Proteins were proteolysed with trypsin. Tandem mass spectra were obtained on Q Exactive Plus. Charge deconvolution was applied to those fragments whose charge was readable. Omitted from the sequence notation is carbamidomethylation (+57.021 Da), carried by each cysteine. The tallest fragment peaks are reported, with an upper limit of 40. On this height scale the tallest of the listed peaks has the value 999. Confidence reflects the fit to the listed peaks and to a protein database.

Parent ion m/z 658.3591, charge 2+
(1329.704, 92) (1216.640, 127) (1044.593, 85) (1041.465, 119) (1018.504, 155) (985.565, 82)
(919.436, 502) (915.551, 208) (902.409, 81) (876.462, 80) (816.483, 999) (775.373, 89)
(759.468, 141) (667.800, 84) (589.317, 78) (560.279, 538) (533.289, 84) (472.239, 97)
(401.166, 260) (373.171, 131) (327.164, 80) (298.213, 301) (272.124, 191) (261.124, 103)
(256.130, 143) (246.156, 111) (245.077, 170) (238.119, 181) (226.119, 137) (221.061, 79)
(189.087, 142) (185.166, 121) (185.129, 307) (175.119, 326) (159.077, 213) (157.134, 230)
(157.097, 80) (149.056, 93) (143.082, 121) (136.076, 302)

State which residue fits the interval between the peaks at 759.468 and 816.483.
Taking the difference yields 57.015, in agreement with glycine (G), residue mass 57.021.

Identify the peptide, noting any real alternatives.
VGDEVGTGDLILK - very high, 99%

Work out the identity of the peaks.
| m/z | ion |
|---|---|
| 157.097 | b2+ |
| 272.124 | b3+ |
| 373.171 | a4+ |
| 401.166 | b4+ |
| 759.468 | y7+ |
| 816.483 | y8+ |
| 915.551 | y9+ |
| 1044.593 | y10+ |
| 1216.640 | y12+ |

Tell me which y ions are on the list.
y7, y8, y9, y10 and y12.